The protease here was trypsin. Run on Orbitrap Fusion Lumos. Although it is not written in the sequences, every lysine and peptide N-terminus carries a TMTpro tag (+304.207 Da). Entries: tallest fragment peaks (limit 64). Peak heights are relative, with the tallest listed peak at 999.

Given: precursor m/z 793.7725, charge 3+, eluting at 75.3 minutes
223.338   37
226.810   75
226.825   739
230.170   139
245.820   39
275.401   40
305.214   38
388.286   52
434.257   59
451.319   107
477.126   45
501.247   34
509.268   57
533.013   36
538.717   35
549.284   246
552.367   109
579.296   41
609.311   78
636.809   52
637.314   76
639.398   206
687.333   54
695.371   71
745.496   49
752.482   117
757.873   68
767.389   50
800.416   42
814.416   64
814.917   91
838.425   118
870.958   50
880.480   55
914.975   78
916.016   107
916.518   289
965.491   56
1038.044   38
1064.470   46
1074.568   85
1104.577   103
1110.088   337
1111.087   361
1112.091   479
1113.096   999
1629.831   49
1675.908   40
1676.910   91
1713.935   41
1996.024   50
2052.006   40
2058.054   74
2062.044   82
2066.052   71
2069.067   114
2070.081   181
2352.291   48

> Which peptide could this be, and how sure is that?
1. EDFAAYRDELIISTK, almost certain

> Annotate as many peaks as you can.
305.21 cleaved tag
434.26 b1
451.32 y1
549.28 b2
552.37 y2
579.30 b7²⁺
636.81 b8²⁺
637.31 b8²⁺ M+1
639.40 y3
752.48 y4
757.87 b10²⁺
767.39 b4
814.42 b11²⁺
814.92 b11²⁺ M+1
838.43 b5
870.96 b12²⁺
916.02 y13²⁺

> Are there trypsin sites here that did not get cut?
1; cleavage was missed after R7.